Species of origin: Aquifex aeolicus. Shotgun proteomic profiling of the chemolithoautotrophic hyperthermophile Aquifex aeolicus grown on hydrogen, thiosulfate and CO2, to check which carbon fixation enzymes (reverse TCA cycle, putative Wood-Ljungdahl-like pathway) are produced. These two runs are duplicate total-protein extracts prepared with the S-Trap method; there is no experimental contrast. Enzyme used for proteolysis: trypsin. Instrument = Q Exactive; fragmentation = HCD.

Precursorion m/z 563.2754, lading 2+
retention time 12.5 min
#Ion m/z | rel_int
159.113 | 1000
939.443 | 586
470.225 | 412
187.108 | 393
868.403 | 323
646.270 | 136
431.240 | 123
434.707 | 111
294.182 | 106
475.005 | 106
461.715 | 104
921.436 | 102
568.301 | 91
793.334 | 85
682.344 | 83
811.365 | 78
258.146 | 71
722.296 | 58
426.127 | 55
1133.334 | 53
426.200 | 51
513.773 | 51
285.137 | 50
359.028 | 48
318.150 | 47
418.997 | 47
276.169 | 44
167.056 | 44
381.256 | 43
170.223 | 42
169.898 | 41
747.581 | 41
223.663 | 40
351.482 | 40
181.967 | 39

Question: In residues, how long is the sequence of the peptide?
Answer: 10 residues.

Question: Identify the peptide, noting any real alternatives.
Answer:
1. SVAGENHHFK: high

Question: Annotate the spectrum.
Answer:
159.113	a2
187.108	b2
258.146	b3
276.169	y2-H2O
285.137	int(HF)
294.182	y2
426.200	b5-H2O
431.240	y3
434.707	y7++
461.715	y8-NH3++
470.225	y8++
568.301	y4
682.344	y5
868.403	y7
921.436	y8-H2O
939.443	y8

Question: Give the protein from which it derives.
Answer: NADP-dependent oxidoreductase domain-containing protein (aq_323, O66660), residues 211 to 220.